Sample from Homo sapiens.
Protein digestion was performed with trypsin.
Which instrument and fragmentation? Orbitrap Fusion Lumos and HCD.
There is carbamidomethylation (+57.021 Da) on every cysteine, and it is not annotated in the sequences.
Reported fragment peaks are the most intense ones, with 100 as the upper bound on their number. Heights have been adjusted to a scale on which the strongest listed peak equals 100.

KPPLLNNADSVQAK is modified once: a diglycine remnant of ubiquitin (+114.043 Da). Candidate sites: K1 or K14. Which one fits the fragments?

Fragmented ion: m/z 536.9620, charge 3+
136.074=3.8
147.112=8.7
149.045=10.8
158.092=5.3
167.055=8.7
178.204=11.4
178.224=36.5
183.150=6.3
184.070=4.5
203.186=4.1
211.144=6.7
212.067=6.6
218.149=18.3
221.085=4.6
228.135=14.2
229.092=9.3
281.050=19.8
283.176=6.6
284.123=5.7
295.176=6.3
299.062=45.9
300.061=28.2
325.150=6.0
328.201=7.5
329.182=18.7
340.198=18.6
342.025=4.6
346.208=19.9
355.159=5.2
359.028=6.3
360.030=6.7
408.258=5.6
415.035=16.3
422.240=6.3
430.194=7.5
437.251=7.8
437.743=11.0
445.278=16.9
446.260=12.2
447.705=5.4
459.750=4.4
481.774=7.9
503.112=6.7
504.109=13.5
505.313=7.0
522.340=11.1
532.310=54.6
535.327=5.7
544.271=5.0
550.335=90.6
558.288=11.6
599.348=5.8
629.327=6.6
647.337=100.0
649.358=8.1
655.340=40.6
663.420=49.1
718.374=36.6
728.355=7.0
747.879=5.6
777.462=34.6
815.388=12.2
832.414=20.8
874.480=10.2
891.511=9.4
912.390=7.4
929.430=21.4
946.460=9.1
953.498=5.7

Result: site K1, K(+114.04)PPLLNNADSVQAK. Supporting ion data: y5 at 532.310, b4 at 550.335 and y6 at 647.337. Fit: K1, not K14.

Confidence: confident
Fragment ions:
- y6, 647.337
- b4, 550.335
- y5, 532.310
- b5, 663.420
- y7, 718.374
- b6, 777.462
- y9-NH3, 929.430
- y8, 832.414
- y3, 346.208
- y3-NH3, 329.182
- b2, 340.198
- y2, 218.149
- y4, 445.278
- LN internal, 228.135
- b7²⁺, 446.260
- y8-NH3, 815.388
- a4, 522.340
- b7-NH3²⁺, 437.743
- b7-NH3, 874.480
- b7, 891.511
- NN internal, 229.092
- y9, 946.460
- y1, 147.112
- b8²⁺, 481.774
- b3, 437.251
- DSVQ internal, 430.194
- y3-H2O, 328.201
- PL internal, 211.144
- y6-H2O, 629.327
- PL-CO internal, 183.150
- PPLLN internal, 535.327